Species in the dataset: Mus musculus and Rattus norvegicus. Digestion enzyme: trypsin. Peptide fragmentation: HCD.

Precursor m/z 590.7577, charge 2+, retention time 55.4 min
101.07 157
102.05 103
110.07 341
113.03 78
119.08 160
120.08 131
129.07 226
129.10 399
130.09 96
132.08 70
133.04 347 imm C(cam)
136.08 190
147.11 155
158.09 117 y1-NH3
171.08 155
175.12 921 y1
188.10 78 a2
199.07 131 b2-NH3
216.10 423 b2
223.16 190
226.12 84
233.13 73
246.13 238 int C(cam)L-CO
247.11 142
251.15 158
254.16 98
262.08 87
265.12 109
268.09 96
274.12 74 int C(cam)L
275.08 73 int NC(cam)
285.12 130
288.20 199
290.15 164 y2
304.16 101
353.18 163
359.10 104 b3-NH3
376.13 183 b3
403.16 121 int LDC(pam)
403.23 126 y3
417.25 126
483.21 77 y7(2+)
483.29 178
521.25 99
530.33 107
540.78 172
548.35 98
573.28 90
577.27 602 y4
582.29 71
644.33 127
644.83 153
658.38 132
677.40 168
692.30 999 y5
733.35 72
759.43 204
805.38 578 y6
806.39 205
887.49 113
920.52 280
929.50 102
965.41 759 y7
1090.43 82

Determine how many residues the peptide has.
9 residues in total.

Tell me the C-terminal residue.
Arginine, R.

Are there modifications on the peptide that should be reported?
Yes (carbamidomethylation on C3 and propionamide on C6).

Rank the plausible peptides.
TNC(cam)LDC(pam)LDR
Confidence: 0.90
Alternatives: nothing close

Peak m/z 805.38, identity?
m/z 805.38 = y6; the last 6 residues (LDCLDR), charge 1+.

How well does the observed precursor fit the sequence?
The m/z should be 590.7579 in theory, so the error is -0.3 ppm.

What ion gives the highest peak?
m/z 692.30, ion y5, the last 5 residues (DCLDR), charge 1+.